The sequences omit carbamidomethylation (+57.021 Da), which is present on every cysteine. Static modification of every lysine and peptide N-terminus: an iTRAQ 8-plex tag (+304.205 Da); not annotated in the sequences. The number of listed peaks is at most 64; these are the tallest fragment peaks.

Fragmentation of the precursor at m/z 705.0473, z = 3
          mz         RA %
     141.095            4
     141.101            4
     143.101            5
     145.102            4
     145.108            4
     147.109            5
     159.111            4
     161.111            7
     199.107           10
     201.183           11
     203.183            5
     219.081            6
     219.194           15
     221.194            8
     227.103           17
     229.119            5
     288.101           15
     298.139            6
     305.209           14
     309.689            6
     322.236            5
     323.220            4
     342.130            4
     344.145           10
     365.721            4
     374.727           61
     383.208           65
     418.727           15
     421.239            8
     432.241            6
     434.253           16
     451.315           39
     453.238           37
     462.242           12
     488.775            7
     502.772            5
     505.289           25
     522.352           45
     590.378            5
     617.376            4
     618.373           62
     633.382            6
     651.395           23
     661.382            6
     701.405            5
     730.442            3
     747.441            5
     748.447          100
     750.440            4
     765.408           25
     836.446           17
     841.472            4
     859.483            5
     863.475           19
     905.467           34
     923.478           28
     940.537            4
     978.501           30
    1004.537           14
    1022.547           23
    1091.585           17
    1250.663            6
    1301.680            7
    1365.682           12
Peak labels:
mz,ion
748.447,y4+
618.373,b3+
374.727,y4++
522.352,y2+
451.315,y1+
905.467,b6-H2O+
978.501,y6+
923.478,b6+
765.408,b4+
505.289,b2+
1022.547,b7+
651.395,y3+
863.475,y5+
1091.585,y7+
836.446,b5+
227.103,int(PE)
434.253,b1+
305.209,intact tag
1004.537,b7-H2O+
1365.682,b10+
344.145,int(LDD)
199.107,int(PE-CO)
1301.680,b10-CH4SO+
1250.663,b9+
298.139,int(PEA)
432.241,y5++
633.382,y3-H2O+
219.081,int(M[+15.9949]A)
229.119,int(LD)
859.483,b6-CH4SO+
590.378,a3+
365.721,y4-H2O++
342.130,int(DPE)
730.442,y4-H2O+
Sequence: EAIM[+15.9949]ASVLDDPEAK
Match confidence: 99%
Modified residues: oxidation on M4; Formula: C77[13C]14H153N21[15N]2O31S; Calculated monoisotopic mass: 2112.1234 Da; Mass error: -1.6 ppm; Intensity explained: 71%; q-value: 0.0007; Neutral mass: 2112.120 Da; Order not shown by the fragments: none

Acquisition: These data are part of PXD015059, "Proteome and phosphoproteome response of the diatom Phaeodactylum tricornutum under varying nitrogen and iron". Species sampled: Phaeodactylum tricornutum. Digestion protease: trypsin. Mass spectrometer: LTQ Orbitrap Velos.